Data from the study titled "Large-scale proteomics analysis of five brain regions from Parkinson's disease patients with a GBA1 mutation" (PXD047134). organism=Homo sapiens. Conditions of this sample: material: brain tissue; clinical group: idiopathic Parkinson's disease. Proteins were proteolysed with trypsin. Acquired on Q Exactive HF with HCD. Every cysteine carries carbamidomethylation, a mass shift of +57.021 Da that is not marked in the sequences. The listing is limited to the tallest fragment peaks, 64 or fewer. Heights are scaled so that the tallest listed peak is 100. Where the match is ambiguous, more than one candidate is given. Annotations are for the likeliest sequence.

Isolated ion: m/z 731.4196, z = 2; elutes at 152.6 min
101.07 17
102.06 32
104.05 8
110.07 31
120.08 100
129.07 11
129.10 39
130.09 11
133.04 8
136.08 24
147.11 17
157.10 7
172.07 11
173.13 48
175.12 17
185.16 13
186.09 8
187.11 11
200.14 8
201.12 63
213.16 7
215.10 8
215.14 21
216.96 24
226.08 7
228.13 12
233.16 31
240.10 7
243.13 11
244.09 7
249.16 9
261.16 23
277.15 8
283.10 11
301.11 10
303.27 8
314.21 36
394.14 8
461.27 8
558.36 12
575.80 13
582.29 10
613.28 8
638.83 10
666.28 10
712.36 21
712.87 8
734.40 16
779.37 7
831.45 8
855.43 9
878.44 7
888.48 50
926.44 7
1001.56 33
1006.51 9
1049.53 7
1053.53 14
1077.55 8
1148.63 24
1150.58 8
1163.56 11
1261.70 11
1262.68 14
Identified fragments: 147.11 -> y1; 558.36 -> y5; 831.45 -> y8; 888.48 -> y9; 1001.56 -> y10; 1148.63 -> y11; 1261.70 -> y12; 201.12 -> b2; 314.21 -> b3; 461.27 -> b4; 129.10 -> y1-18; 130.09 -> y1-17; 173.13 -> a2; 301.11 -> internal DGQ; 101.07 -> immonium Q; 120.08 -> immonium F
Candidate: TVLFLGTGDGQLLK - secure, 99%
Molecular formula: C67H112N16O20
Bonds covered: 7 of 13
Protein: Plexin-C1 (PLXNC1, O60486)
Location: 388-401
Precursor neutral mass: 1460.825 Da